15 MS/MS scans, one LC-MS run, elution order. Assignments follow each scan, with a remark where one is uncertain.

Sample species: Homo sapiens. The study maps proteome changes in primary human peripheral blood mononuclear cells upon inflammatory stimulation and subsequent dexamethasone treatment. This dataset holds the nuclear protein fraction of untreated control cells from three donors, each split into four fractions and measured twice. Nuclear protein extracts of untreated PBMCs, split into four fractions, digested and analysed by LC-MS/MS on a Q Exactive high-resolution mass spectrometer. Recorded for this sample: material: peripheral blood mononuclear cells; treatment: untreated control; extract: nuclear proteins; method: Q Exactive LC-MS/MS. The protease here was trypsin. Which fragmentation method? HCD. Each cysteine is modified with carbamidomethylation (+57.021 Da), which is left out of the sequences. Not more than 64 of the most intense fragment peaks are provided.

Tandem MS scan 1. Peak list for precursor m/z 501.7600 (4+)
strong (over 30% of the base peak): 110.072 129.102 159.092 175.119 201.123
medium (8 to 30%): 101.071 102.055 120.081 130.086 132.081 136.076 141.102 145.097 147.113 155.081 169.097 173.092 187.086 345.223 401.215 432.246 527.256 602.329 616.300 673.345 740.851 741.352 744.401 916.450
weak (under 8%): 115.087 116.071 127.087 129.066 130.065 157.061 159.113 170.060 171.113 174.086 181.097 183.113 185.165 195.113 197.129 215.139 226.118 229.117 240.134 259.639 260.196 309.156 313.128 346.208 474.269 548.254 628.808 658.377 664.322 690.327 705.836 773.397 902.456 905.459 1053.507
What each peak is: y1 (147.113); y4 (432.246); y6 (690.327); y8 (905.459); y12++ (673.345); y1-H2O (129.102); y1-NH3 (130.086); y2-NH3++ (116.071); y11-NH3++ (616.300); a2 (174.086); Imm-E (102.055)
Candidates, best first:
1. NSSEKLPTELSKEEPSTK	90%
Modifications: none | Error: +2.5 ppm | Bonds covered: 5 of 17 | Residues whose order the peaks leave open: N1-L6, P7-L10, S11-K12, P15-T17

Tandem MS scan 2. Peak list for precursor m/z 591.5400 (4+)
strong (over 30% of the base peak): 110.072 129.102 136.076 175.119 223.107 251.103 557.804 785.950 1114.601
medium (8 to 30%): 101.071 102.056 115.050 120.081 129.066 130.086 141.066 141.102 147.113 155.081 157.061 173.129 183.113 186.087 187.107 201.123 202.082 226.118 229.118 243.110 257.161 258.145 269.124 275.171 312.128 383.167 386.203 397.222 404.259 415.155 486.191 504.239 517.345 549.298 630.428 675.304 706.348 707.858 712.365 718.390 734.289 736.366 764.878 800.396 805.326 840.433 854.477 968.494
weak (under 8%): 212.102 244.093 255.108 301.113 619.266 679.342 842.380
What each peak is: y1 (147.113); y2 (275.171); y5 (718.390); y9 (1114.601); y9++ (557.804); y12++ (679.342); y13++ (707.858); y14++ (736.366); y15++ (764.878); y16++ (800.396); b2 (251.103); y1-H2O (129.102); y1-NH3 (130.086); y2-H2O (257.161); y2-NH3 (258.145); y3-H2O (386.203); b8-H2O (675.304); a2 (223.107); int(GG) (115.050); int(GA) (129.066); int(PG) (155.081); int(LS-CO) (173.129); int(LS-H2O) (183.113); int(GGA) (186.087); int(LS) (201.123); int(SGG) (202.082); int(GGAG) (243.110); int(GAD) (244.093); int(PGN) (269.124); int(GGAD) (301.113); int(PGNK) (397.222); Imm-Q (101.071); Imm-E (102.056); Imm-Y (136.076)
Candidates, best first:
1. SYLSGGAGAAGGGGADPGNKKWEQK	90%
Modifications: none | Error: +0.3 ppm | Bonds covered: 10 of 24 | Residues whose order the peaks leave open: S1-Y2, L3-A9, G14-D16, P17-K20, K21-E23

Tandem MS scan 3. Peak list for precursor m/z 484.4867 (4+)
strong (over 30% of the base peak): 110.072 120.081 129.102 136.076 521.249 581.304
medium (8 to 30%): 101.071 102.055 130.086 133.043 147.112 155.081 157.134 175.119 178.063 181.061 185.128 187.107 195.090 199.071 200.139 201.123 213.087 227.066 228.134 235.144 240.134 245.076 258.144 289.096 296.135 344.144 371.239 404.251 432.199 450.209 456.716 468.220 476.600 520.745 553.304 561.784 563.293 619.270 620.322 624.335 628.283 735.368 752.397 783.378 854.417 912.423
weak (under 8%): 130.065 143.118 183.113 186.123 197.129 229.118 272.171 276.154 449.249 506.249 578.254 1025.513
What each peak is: y1 (147.112); y2 (276.154); y3 (404.251); y5 (624.335); y6 (752.397); y7 (912.423); y7++ (456.716); y8++ (506.249); y10++ (628.283); b2 (195.090); b3 (296.135); b5 (468.220); b6 (581.304); y1-H2O (129.102); y1-NH3 (130.086); y2-H2O (258.144); y6-NH3 (735.368); b5-H2O (450.209); b6-H2O (563.293); int(VED) (344.144); Imm-Q (101.071); Imm-E (102.055); Imm-H (110.072); Imm-C(cam) (133.043); Imm-Y (136.076)
Candidates, best first:
1. GHTTALVEDVCQGYKEK	99%
Modifications: only the fixed ones | Error: -1.4 ppm | Bonds covered: 12 of 16 | Residues whose order the peaks leave open: G1-H2, T4-A5, E8-D9, G13-Y14

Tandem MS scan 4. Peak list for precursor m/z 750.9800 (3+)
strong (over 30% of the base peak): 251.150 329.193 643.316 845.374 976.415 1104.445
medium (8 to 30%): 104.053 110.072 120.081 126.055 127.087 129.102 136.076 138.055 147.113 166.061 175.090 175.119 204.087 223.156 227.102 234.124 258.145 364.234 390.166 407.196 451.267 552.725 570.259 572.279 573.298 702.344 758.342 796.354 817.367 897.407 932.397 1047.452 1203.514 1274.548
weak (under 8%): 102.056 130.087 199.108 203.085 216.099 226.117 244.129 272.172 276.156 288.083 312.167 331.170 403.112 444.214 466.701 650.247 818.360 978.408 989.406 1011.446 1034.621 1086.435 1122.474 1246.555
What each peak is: y1 (175.119); y2 (272.172); y3 (329.193); y5 (572.279); y6 (643.316); y7 (758.342); y8 (845.374); y9 (976.415); y10 (1047.452); b3 (331.170); b5 (573.298); b6 (702.344); b7 (817.367); b8 (932.397); b8++ (466.701); b10 (1104.445); b10++ (552.725); b11 (1203.514); b12 (1274.548); y3-NH3 (312.167); b10-H2O (1086.435); a12 (1246.555); int(AM-CO) (175.090); int(AM) (203.085); int(DDG) (288.083); int(DDGD) (403.112); Imm-E (102.056); Imm-M (104.053)
Candidates, best first:
1. SSRLEEDDGDVAMSDAQDGPR selected as M+1	90%
Modifications: none | Bonds covered: 15 of 20 | Residues whose order the peaks leave open: S1-R3, L4-E5, G9-D10, Q17-D18

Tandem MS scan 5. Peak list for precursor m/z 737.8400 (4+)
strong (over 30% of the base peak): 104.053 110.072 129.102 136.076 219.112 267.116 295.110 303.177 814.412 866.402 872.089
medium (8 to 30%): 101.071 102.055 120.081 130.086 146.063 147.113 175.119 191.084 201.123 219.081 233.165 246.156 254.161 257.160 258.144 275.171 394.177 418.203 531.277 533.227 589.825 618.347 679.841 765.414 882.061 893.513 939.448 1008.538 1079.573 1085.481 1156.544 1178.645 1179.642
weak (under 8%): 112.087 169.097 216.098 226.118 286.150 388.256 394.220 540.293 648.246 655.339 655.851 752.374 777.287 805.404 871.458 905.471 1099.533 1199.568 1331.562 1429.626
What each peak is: y1 (175.119); y2 (303.177); y3 (418.203); y4 (533.227); y4++ (267.116); y5 (648.246); y6 (777.287); y11 (1331.562); y14++ (866.402); y22+++ (872.089); y24+++ (939.448); b2 (219.081); y2-NH3 (286.150); b10-H2O (1085.481); b21-NH3++ (1199.568); a2 (191.084); Imm-Q (101.071); Imm-E (102.055); Imm-M (104.053); Imm-R-NH3 (112.087); Imm-F (120.081)
Candidates, best first:
1. MSDPERGQTTLPFRPVTQEEDDDQR selected as M+1	45%
2. MSDPERGQ[+0.9840]TTLPFRPVTQEEDDDQR	40%
Deamidation and a 13C precursor both add about 1 Da.

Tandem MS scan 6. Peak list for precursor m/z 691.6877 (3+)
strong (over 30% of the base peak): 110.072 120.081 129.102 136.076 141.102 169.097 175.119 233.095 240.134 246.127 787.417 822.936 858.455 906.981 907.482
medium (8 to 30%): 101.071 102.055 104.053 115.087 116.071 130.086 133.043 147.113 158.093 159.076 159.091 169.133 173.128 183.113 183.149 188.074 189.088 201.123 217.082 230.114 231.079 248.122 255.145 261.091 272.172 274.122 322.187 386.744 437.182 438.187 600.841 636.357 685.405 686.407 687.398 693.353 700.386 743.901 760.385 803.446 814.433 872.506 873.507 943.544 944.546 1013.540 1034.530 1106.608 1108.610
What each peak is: y1 (175.119); y6++ (386.744); y10++ (600.841); y11++ (636.357); y12++ (700.386); y13++ (743.901); y14++ (787.417); y15++ (822.936); y16++ (858.455); y17++ (906.981); b2 (261.091); y1-NH3 (158.093); y8-NH3 (1013.540); a2 (233.095); int(AAS) (230.114); int(PAA) (240.134); Imm-Q (101.071); Imm-E (102.055); Imm-M (104.053); y17++ isotope (907.482)
Candidates, best first:
1. MEPAASSQAAVEELRTQVR	99%
Modifications: none | Error: +4.4 ppm | Bonds covered: 10 of 18 | Residues whose order the peaks leave open: M1-E2, A10-E13, L14-V18

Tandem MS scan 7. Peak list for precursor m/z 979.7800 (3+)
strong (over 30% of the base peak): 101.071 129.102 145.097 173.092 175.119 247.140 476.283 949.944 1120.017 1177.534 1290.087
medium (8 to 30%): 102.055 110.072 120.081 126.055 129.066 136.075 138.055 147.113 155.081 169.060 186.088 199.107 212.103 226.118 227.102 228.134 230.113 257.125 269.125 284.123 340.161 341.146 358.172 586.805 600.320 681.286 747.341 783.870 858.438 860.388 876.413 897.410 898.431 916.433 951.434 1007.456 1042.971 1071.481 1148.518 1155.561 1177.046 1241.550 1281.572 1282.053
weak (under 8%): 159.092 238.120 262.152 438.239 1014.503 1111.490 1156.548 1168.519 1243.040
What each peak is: y1 (175.119); y2 (262.152); y4 (476.283); y8++ (438.239); y11++ (586.805); y14++ (783.870); y16++ (876.413); y17++ (949.944); y18++ (1007.456); y19++ (1042.971); y20++ (1071.481); y21++ (1120.017); y22++ (1148.518); y23++ (1177.046); y24++ (1241.550); y25++ (1290.087); b2 (173.092); b3 (230.113); b4 (358.172); y8-NH3 (858.438); y11-NH3 (1155.561); y21-NH3++ (1111.490); y23-NH3++ (1168.519); b2-H2O (155.081); b3-H2O (212.103); b4-H2O (340.161); b4-NH3 (341.146); b8-NH3 (681.286); a2 (145.097); int(AG) (129.066); int(GQ) (186.088); int(PE-CO) (199.107); int(QP) (226.118); int(PE) (227.102); int(AGQ) (257.125); int(GGPG) (269.125); int(PEG) (284.123); Imm-Q (101.071); Imm-E (102.055); Imm-F (120.081)
Candidates, best first:
1. TAGQPEGGPGADFGQSCFPAEAGRDTLSR selected as M+1	90%
Modifications: only the fixed ones | Bonds covered: 18 of 28 | Residues whose order the peaks leave open: T1-A2, G14-Q15, S16-F18, P19-E21, A22-D25, T26-L27

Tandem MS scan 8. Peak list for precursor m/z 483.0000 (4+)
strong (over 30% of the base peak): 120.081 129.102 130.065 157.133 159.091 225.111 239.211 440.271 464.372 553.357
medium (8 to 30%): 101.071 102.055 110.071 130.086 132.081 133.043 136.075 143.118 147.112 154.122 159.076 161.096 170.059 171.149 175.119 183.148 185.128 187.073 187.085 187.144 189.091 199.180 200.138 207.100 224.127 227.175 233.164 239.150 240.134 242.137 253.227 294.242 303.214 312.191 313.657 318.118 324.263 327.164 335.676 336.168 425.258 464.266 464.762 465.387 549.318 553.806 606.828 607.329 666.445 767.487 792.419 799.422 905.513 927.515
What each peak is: y1 (147.112); y2 (303.214); y3 (440.271); y4 (553.357); y5 (666.445); y6 (767.487); y7 (927.515); y7++ (464.266); y9++ (549.318); y10++ (606.828); y1-H2O (129.102); y1-NH3 (130.086); b2-H2O (240.134); b3-H2O (327.164); a1 (102.055); Imm-H (110.071); Imm-C(cam) (133.043); Imm-W (159.091); y10++ isotope (607.329)
Candidates, best first:
1. Q[+0.9840]KSWWDAVCTLIHRK	95%
Modifications: deamidation on Q1 | Error: -0.9 ppm | Bonds covered: 9 of 14 | Residues whose order the peaks leave open: Q1-W5, A7-V8

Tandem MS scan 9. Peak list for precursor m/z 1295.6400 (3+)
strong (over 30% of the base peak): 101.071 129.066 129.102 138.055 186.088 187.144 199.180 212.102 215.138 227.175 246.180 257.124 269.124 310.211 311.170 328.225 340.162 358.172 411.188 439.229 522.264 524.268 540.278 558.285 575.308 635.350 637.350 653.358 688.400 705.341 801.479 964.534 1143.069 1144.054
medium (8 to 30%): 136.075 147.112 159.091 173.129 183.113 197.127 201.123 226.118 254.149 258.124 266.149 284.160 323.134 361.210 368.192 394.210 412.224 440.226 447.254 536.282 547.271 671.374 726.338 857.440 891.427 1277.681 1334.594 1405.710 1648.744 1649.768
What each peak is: y1 (147.112); y2 (246.180); y3 (361.210); y5 (547.271); y7 (705.341); y8 (891.427); y12 (1334.594); y14 (1648.744); y20++ (1143.069); b2 (129.066); b3 (257.124); b4 (358.172); b6 (558.285); b7 (671.374); b8 (857.440); y1-H2O (129.102); b4-H2O (340.162); b5-H2O (439.229); b6-H2O (540.278); b7-H2O (653.358); a2 (101.071); int(PPTD) (411.188); int(PPTDL) (524.268); int(PPTDLI) (637.350); Imm-W (159.091)
Candidates, best first:
1. AGQTVTIWAAN[+0.9840]AGVTASPPTDLIWKNQNSWGTGEDVK	85%
2. AGQTVTIWAANAGVTASPPTDLIWKNQNSWGTGEDVK selected as M+1	5%
Deamidation and a 13C precursor both add about 1 Da.
Modifications: deamidation on N11 | Error: -0.9 ppm | Bonds covered: 15 of 36 | Residues whose order the peaks leave open: A1-G2, V5-T6, A9-S17, P18-I23, W24-K25, N26-S29, G31-T32, G33-E34

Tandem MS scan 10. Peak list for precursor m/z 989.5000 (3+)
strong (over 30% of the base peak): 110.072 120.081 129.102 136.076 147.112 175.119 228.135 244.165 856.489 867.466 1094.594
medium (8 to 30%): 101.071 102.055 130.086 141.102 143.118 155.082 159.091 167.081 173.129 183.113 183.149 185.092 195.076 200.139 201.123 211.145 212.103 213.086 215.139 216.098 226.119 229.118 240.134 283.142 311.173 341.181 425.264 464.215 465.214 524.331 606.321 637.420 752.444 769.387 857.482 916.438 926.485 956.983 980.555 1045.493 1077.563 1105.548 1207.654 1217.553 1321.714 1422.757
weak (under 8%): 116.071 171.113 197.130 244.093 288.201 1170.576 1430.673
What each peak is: y1 (175.119); y2 (288.201); y3 (425.264); y4 (524.331); y5 (637.420); y6 (752.444); y7 (867.466); y8 (980.555); y9 (1094.594); y11 (1321.714); y12 (1422.757); b6 (606.321); b7 (769.387); b9 (1045.493); b11 (1217.553); y9-NH3 (1077.563); int(SI-CO) (173.129); int(SI-H2O) (183.113); int(LT-H2O) (197.130); int(NL-CO) (200.139); int(SI) (201.123); int(LT) (215.139); int(TN) (216.098); int(NL) (228.135); int(N[+0.9840]L) (229.118); Imm-E (102.055); Imm-H (110.072); Imm-F (120.081); Imm-Y (136.076)
Candidates, best first:
1. KGYGSIYFEGDVN[+0.9840]LTNLNLDDIVHIR	75%
2. KGYGSIYFEGDVNLTNLNLDDIVHIR selected as M+1	20%
Deamidation and a 13C precursor both add about 1 Da.

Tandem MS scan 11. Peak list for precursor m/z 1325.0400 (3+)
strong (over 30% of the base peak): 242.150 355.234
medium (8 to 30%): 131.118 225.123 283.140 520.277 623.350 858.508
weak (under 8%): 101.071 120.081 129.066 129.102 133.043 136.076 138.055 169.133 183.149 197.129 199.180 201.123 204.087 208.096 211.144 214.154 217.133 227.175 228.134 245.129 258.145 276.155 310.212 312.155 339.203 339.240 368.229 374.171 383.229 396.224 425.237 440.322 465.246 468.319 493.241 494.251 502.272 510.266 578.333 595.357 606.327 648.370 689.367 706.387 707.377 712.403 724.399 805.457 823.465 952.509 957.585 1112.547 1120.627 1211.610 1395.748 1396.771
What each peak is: y2 (276.155); y4 (520.277); y5 (648.370); y7 (858.508); y8 (957.585); y9 (1120.627); y12 (1395.748); b2 (242.150); b3 (355.234); b4 (468.319); y1-H2O (129.102); y2-H2O (258.145); y12-H2O++ (689.367); b2-NH3 (225.123); a2 (214.154); a4 (440.322); int(VP-CO) (169.133); int(IP-CO) (183.149); int(VP) (197.129); int(II-CO) (199.180); int(TV) (201.123); int(IP) (211.144); int(PF-CO) (217.133); int(II) (227.175); int(LN) (228.134); int(PF) (245.129); int(PGQ) (283.140); int(VPL) (310.212); int(PVD) (312.155); int(PLK) (339.240); int(PFE) (374.171); int(IPGQ) (396.224); int(PVDL) (425.237); int(PGQLN) (510.266); int(PGQLNI) (623.350); int(PLKPFE) (712.403); Imm-Q (101.071); Imm-F (120.081); Imm-C(cam) (133.043); Imm-Y (136.076)
Candidates, best first:
1. LQIIPGQLNITVECVPVDLSNCITSSYVPLKPFEK selected as M+1	85%
Modifications: only the fixed ones | Bonds covered: 10 of 34 | Residues whose order the peaks leave open: L1-Q2, P5-I23, T24-S26, P29-L30, P32-F33, E34-K35

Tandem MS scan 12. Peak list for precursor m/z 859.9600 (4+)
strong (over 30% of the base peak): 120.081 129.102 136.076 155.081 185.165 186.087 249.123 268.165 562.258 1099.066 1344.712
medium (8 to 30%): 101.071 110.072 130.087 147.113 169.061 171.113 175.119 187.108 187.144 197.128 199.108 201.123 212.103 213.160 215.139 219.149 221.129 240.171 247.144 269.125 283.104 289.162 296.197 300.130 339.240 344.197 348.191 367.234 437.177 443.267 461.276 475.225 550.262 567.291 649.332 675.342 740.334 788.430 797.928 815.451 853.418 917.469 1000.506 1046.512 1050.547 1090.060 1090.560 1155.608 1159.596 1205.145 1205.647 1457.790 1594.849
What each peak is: y1 (175.119); y2 (289.162); y4 (475.225); y5 (562.258); y6 (675.342); y7 (788.430); y8 (917.469); y9 (1046.512); y10 (1159.596); y12 (1344.712); y13 (1457.790); y14 (1594.849); y14++ (797.928); y18++ (1050.547); y19++ (1099.066); y20++ (1155.608); y21++ (1205.145); b2 (186.087); b3 (300.130); b6 (567.291); y19-H2O++ (1090.060); y19-NH3++ (1090.560); b2-NH3 (169.061); b3-NH3 (283.104); b5-NH3 (437.177); b6-NH3 (550.262); b7-NH3 (649.332); int(PG) (155.081); int(GI) (171.113); int(IV-CO) (185.165); int(LT-CO) (187.144); int(LT-H2O) (197.128); int(PT) (199.108); int(LS) (201.123); int(NP) (212.103); int(IV) (213.160); int(LT) (215.139); int(FV-CO) (219.149); int(TF-CO) (221.129); int(FV) (247.144); int(TF) (249.123); int(PGI) (268.165); int(NPG) (269.125); int(TFV) (348.191); int(PGIV) (367.234); int(VLTF) (461.276); int(PTEQFH) (740.334); Imm-Q (101.071); Imm-H (110.072); Imm-F (120.081); y21++ isotope (1205.647)
Candidates, best first:
1. ANNPGIVLTFVLPTEQFHLGKIEELLSGENR selected as M+1	90%
Modifications: none | Bonds covered: 19 of 30 | Residues whose order the peaks leave open: A1-N2, P4-I6, V7-F10, T14-F17, G20-K21, G28-E29

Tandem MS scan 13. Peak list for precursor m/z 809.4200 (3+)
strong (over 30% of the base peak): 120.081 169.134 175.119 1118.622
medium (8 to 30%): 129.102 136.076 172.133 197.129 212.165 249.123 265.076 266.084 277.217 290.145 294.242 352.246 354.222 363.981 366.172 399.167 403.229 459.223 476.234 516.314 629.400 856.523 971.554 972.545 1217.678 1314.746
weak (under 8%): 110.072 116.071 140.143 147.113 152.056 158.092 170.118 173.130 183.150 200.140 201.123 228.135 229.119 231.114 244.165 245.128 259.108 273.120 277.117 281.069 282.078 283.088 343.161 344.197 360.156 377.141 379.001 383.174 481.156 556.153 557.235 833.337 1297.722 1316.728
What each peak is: y1 (175.119); y2 (290.145); y3 (403.229); y4 (516.314); y5 (629.400); y7 (856.523); y8 (971.554); y9 (1118.622); y10 (1217.678); y11 (1314.746); b2 (277.117); y1-NH3 (158.092); y2-NH3 (273.120); y11-NH3 (1297.722); b2-H2O (259.108); b3-H2O (360.156); b8-H2O (833.337); a2 (249.123); int(PV-CO) (169.134); int(SI-CO) (173.130); int(PV) (197.129); int(NL-CO) (200.140); int(SI) (201.123); int(NL) (228.135); int(LD) (229.119); int(FP) (245.128); int(DNL) (343.161); int(FPV) (344.197); int(PVFD) (459.223); Imm-F (120.081)
Candidates, best first:
1. EFTGSQNSIFPVFDNLLLLDR selected as M+1	90%
Modifications: none | Bonds covered: 11 of 20 | Residues whose order the peaks leave open: E1-F2, T3-F10, N15-L16

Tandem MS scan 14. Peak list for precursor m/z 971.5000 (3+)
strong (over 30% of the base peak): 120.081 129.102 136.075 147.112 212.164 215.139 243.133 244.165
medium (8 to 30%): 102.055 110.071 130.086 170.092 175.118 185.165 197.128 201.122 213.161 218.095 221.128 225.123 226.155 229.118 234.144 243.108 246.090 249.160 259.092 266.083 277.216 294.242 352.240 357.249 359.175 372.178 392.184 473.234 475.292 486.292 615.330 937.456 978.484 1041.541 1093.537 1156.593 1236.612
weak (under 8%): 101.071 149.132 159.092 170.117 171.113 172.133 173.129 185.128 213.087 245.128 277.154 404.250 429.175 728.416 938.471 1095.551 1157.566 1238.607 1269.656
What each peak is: y1 (147.112); y2 (244.165); y3 (357.249); y4 (486.292); y5 (615.330); y6 (728.416); y9 (1041.541); y10 (1156.593); y11 (1269.656); b2 (243.133); b10 (1238.607); y1-H2O (129.102); y1-NH3 (130.086); y2-H2O (226.155); b2-H2O (225.123); b4-H2O (473.234); b8-H2O (978.484); a1 (102.055); a2 (215.139); int(LD-CO) (201.122); int(LD) (229.118); int(NQ) (243.108); int(LY-CO) (249.160); int(EE) (259.092); int(LY) (277.154); int(LEE) (372.178); int(DANQ) (429.175); Imm-Q (101.071); Imm-F (120.081); Imm-Y (136.075)
Candidates, best first:
1. EIFTFEKTLEELYLDANQIEELPK	90%
Modifications: none | Error: +1.3 ppm | Bonds covered: 11 of 23 | Residues whose order the peaks leave open: E1-I2, F3-E10, E11-Y13, A16-Q18

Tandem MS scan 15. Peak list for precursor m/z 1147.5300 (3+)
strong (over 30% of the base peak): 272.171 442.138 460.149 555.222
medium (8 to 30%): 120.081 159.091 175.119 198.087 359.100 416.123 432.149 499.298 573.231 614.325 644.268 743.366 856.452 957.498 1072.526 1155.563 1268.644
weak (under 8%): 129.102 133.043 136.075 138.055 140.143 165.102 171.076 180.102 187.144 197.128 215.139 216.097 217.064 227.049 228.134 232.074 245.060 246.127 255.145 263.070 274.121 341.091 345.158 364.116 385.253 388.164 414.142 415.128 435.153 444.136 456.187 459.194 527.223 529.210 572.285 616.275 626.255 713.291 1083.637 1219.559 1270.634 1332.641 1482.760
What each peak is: y1 (175.119); y2 (272.171); y3 (385.253); y4 (499.298); y5 (614.325); y6 (743.366); y7 (856.452); y8 (957.498); y9 (1072.526); y10 (1219.559); y11 (1332.641); y2-NH3 (255.145); y10-CH4SO (1155.563); y11-CH4SO (1268.644); b3-NH3 (359.100); b4-NH3 (460.149); b5-NH3 (573.231); b6-NH3 (644.268); a1 (133.043); int(TL-CO) (187.144); int(TL-H2O) (197.128); int(TN-H2O) (198.087); int(TL) (215.139); int(TN) (216.097); int(LN) (228.134); int(AC) (232.074); int(CL-CO) (246.127); int(M[+15.9949]D) (263.070); int(CL) (274.121); int(LAC) (345.158); int(M[+15.9949]DT) (364.116); int(CLN) (388.164); Imm-W (159.091)
Candidates, best first:
1. CTNTLACLNLDTMAWETILM[+15.9949]DTLEDNIPR	90%
Modifications: oxidation on M20 | Error: -2.5 ppm | Bonds covered: 11 of 28 | Residues whose order the peaks leave open: C1-I18